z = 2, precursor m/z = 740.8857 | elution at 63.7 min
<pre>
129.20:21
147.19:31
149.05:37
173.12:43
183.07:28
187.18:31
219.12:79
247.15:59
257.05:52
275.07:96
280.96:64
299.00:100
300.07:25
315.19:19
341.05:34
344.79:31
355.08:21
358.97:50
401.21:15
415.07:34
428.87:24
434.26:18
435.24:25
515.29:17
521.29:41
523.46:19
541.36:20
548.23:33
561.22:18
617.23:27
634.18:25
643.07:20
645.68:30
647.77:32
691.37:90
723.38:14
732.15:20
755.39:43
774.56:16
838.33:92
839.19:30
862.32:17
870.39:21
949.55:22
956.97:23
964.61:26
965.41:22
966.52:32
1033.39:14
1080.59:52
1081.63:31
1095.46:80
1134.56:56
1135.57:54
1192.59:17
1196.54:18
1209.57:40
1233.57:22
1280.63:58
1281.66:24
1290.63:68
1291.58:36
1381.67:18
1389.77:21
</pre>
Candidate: VTAENQFGISSSLK (confidence 99%)
PTMs: none
Chemical formula: C64H105N17O23
Theoretical neutral mass: 1479.7569 Da
Share of listed intensity explained: 34%
Backbone bonds with an ion: 11 of 13
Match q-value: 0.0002
Protein's organism: Danio rerio
Observed mass: 1479.757 Da
Order taken from the database: G8-I9, S12-L13
Fragment ions:
<pre>
129.20:21 none
147.19:31 y1
149.05:37 none
173.12:43 a2
183.07:28 b2-H2O
187.18:31 none
219.12:79 none
247.15:59 none
257.05:52 none
275.07:96 none
280.96:64 none
299.00:100 none
300.07:25 none
315.19:19 none
341.05:34 none
344.79:31 none
355.08:21 none
358.97:50 none
401.21:15 b4
415.07:34 none
428.87:24 none
434.26:18 y4
435.24:25 none
515.29:17 b5
521.29:41 y5
523.46:19 none
541.36:20 none
548.23:33 none
561.22:18 none
617.23:27 none
634.18:25 none
643.07:20 none
645.68:30 none
647.77:32 none
691.37:90 y7
723.38:14 none
732.15:20 precursor-H2O^2
755.39:43 none
774.56:16 none
838.33:92 y8
839.19:30 y8 iso1
862.32:17 none
870.39:21 none
949.55:22 y9-NH3
956.97:23 none
964.61:26 none
965.41:22 none
966.52:32 y9
1033.39:14 none
1080.59:52 y10
1081.63:31 y10 iso1
1095.46:80 none
1134.56:56 b11
1135.57:54 none
1192.59:17 y11-NH3
1196.54:18 none
1209.57:40 y11
1233.57:22 none
1280.63:58 y12
1281.66:24 y12 iso1
1290.63:68 none
1291.58:36 none
1381.67:18 y13
1389.77:21 none
</pre>

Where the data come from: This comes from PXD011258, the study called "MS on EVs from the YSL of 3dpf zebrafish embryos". Source organism: Danio rerio. Protease for the digest: trypsin. Instrument = LTQ Orbitrap; fragmentation = HCD. Expect fragment mass errors of up to 0.5 m/z.